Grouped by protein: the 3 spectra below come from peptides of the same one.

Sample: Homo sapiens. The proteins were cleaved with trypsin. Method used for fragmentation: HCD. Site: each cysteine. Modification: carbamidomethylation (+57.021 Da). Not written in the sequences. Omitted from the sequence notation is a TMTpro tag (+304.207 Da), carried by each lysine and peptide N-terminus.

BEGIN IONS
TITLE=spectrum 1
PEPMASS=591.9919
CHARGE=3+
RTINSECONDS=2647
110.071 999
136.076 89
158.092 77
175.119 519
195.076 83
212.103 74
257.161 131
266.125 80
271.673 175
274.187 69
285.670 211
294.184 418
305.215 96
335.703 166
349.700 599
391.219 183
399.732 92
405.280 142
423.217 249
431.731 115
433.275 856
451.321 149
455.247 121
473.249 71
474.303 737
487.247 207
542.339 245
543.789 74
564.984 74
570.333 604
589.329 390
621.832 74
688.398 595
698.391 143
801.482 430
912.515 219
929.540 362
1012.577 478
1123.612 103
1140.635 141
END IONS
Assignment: QHQM[+15.9949]QLVDSIVR
Reliability: 99%
Peak identities: 110.071 [imm(H)], 433.275 [b1], 474.303 [y4], 570.333 [b2], 349.700 [b3(2+)], 688.398 [y6], 175.119 [y1], 1012.577 [y9-64], 801.482 [y7], 589.329 [y5], 929.540 [y8], 423.217 [b4(2+)], 542.339 [a2], 912.515 [y8-17], 285.670 [b2(2+)], 487.247 [b5(2+)], 698.391 [b3], 405.280 [a1], 1140.635 [y10-64], 257.161 [y2-17], 305.215 [intact tag], 266.125 [internal-HQ], 158.092 [y1-17], 543.789 [b6(2+)], 274.187 [y2]

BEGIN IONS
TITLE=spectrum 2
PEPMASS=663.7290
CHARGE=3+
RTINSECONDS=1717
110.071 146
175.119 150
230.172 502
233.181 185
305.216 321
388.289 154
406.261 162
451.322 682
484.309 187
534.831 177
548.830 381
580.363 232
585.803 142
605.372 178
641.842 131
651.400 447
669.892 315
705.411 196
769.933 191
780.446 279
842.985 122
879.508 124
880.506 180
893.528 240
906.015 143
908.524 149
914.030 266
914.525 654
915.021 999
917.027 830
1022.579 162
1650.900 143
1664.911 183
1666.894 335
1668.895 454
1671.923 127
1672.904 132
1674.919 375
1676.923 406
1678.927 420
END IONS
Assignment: TKEELEAEK
Reliability: 99%
Peak identities: 451.322 [y1], 651.400 [y3], 548.830 [b4(2+)], 305.216 [intact tag], 669.892 [b6(2+)], 780.446 [y4], 893.528 [y5], 580.363 [y2], 705.411 [b7(2+)], 769.933 [b8(2+)], 484.309 [b3(2+)], 605.372 [b5(2+)], 1022.579 [y6], 406.261 [b1]

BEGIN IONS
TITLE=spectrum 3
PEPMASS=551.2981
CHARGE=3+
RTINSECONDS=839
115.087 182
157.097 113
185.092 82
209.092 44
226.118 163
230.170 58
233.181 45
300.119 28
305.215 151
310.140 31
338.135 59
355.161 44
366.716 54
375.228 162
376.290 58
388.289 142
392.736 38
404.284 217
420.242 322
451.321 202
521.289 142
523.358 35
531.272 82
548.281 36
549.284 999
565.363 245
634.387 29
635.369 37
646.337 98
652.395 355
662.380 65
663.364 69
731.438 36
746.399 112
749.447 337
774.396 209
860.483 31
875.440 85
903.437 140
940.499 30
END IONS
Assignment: DEPQEPSNK
Reliability: 99%
Peak identities: 549.284 [b2], 652.395 [y3], 749.447 [y4], 420.242 [b1], 565.363 [y2], 774.396 [b4], 451.321 [y1], 226.118 [internal-PQ], 375.228 [y4(2+)], 305.215 [intact tag], 521.289 [a2], 903.437 [b5], 157.097 [internal-PS-28], 746.399 [a4], 646.337 [b3], 875.440 [a5], 531.272 [b2-18], 185.092 [internal-PS], 366.716 [y4-17(2+)], 355.161 [internal-EPQ], 635.369 [y3-17], 731.438 [y4-18], 860.483 [y5-18], 634.387 [y3-18]

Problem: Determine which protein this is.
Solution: Nucleoprotein TPR (TPR, P12270).